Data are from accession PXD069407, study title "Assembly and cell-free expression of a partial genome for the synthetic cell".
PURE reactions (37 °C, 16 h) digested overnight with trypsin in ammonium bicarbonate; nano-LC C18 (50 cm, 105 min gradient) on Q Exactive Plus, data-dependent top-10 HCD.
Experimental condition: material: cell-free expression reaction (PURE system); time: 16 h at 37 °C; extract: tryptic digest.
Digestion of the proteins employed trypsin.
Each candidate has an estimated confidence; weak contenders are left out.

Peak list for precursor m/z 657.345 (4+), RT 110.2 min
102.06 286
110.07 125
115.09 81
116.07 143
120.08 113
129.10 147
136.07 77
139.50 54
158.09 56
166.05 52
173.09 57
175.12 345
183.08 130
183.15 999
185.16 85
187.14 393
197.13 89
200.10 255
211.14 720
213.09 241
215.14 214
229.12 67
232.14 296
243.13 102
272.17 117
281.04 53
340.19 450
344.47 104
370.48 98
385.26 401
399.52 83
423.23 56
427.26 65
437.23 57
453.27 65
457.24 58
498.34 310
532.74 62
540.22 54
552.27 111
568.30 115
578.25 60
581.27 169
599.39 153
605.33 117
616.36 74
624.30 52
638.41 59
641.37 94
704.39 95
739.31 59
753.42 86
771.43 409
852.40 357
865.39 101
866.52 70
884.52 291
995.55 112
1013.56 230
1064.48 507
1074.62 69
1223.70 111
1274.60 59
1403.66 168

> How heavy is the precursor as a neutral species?
Multiplying (m/z − 1.00728) by 4 gives a neutral mass of 2625.351 Da.

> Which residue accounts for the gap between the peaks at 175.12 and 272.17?
Taking the difference yields 97.05, in agreement with proline (P), residue mass 97.05.

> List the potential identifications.
AQCLAHDLPDPLEPLEIDGTLLPR
Certainty: 0.99
Other possibilities: n/a

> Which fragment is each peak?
{"immonium E": 102.06, "immonium H": 110.07, "y1-NH3": 158.09, "y1": 175.12, "b2-NH3": 183.08, "int LP-CO": 183.15, "int TL-CO": 187.14, "int TL-H2O": 197.13, "b2": 200.10, "int LP": 211.14, "int PD": 213.09, "int TL": 215.14, "int DL": 229.12, "int LE": 243.13, "y2": 272.17, "int PLE": 340.19, "y3": 385.26, "int LPDP": 423.23, "int LEPL": 453.27, "y4": 498.34, "b10^2+": 532.74, "int PDPLE": 552.27, "int PLEID": 568.30, "b11^2+": 581.27, "y5": 599.39, "b7": 739.31, "y7-H2O": 753.42, "y7": 771.43, "b8": 852.40, "y8": 884.52, "y9-H2O": 995.55, "y9": 1013.56, "b10": 1064.48, "y11": 1223.70, "b13": 1403.66}

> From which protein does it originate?
Glycerol-3-phosphate acyltransferase (plsB, P58130, Escherichia coli), residues 58 to 81.

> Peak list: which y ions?
y1, y2, y3, y4, y5, y7, y8, y9 and y11.

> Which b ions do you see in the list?
b2, b7, b8, b10, b11 and b13.